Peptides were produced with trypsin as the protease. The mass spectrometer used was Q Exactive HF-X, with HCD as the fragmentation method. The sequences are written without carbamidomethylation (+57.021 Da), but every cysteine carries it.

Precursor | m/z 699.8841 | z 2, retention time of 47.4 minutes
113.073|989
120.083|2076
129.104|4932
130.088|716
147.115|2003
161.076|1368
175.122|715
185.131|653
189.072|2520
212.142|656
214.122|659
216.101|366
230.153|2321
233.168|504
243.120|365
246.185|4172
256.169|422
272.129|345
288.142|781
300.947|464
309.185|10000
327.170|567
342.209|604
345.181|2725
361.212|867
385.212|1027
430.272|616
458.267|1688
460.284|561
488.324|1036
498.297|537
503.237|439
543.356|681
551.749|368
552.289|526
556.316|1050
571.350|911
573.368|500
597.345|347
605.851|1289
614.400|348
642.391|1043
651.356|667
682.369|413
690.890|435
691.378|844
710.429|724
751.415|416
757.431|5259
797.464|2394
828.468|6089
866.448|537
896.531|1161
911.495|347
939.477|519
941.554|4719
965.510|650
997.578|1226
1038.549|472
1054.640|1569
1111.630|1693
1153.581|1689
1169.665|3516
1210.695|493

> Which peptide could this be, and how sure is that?
GMVNTVSHLVDVK
Certainty: 0.99

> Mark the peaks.
129.10: y1-H2O | 246.19: y2 | 189.07: b2 | 797.46: y7 | 147.12: y1 | 1111.63: y10 | 1153.58: b11 | 161.08: a2 | 605.85: y11²⁺ | 997.58: y9 | 896.53: y8 | 556.32: y10²⁺ | 361.21: y3 | 288.14: b3 | 710.43: y6 | 130.09: y1-NH3 | 460.28: y4 | 939.48: b9 | 573.37: y5 | 1210.70: y11 | 1038.55: b10 | 503.24: b5
Probable co-eluting peptide: TKDILAGPDILSR (2+, m/z 699.91): 175.12: y1 | 230.15: b2 | 345.18: b3 | 458.27: b4 | 488.32: y4 | 571.35: b5 | 642.39: b6 | 757.43: y7 | 828.47: y8 | 911.50: b9 | 941.55: y9 | 1054.64: y10 | 1169.67: y11